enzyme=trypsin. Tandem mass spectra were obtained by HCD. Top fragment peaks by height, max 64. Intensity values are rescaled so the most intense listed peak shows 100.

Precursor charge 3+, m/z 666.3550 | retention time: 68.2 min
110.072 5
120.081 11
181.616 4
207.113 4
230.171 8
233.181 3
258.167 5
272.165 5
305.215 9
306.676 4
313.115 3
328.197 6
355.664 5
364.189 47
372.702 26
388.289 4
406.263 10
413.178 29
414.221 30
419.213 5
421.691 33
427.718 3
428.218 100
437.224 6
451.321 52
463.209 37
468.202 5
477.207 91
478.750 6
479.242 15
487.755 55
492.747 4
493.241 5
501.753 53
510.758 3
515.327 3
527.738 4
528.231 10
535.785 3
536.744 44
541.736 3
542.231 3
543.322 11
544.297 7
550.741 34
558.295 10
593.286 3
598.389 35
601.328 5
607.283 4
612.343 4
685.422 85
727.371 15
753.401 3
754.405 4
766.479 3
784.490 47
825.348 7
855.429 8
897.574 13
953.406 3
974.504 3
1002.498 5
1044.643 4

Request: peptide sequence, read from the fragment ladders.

The precursor m/z of 666.3550 at charge 3+ translates to a neutral mass of 1996.043 Da.

Reading the y ions from the C-terminus, with water plus a proton (19.018) as the start:
y1 451.321: +432.303 = K(+304.21)
y2 598.389: +147.068 = F
y3 685.422: +87.033 = S
y4 784.490: +99.068 = V
y5 897.574: +113.084 = L/I
y6 1044.643: +147.069 = F
MH+ exceeds the last y ion by 952.41, corresponding to residues left unassigned

From the N-terminus, the b series, with one proton (1.007) as its origin:
b1 406.263: +405.256 = T with the terminal +304.21
b2 543.322: +137.059 = H
b(n) 825.348: +282.026 = residues left unassigned
b(n) 953.406: +128.058 = Q

What the steps support is [+304.2071]-TH(282.026 Da)QFLVSFK[+304.2071]; they leave the rest open. Each L may be isoleucine.

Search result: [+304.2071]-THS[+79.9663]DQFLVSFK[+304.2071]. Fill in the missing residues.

S[+79.9663]D weighs 282.025, for the gap of 282.026.
The peptide's calculated mass is 1996.032 Da.

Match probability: 99%
Fragment annotation:
451.32: y1
598.39: y2
685.42: y3
784.49: y4
897.57: y5
1044.64: y6
406.26: b1
543.32: b2
272.17: b2(2+)
355.66: b3(2+)
825.35: b4
413.18: b4(2+)
953.41: b5
477.21: b5(2+)
550.74: b6(2+)
607.28: b7(2+)
766.48: y4-H2O
612.34: b3-H3PO4
306.68: b3-H3PO4(2+)
727.37: b4-H3PO4
364.19: b4-H3PO4(2+)
855.43: b5-H3PO4
428.22: b5-H3PO4(2+)
468.20: b5-H2O(2+)
1002.50: b6-H3PO4
501.75: b6-H3PO4(2+)
541.74: b6-H2O(2+)
542.23: b6-NH3(2+)
558.30: b7-H3PO4(2+)
515.33: a2
110.07: imm. H
120.08: imm. F
305.22: whole tag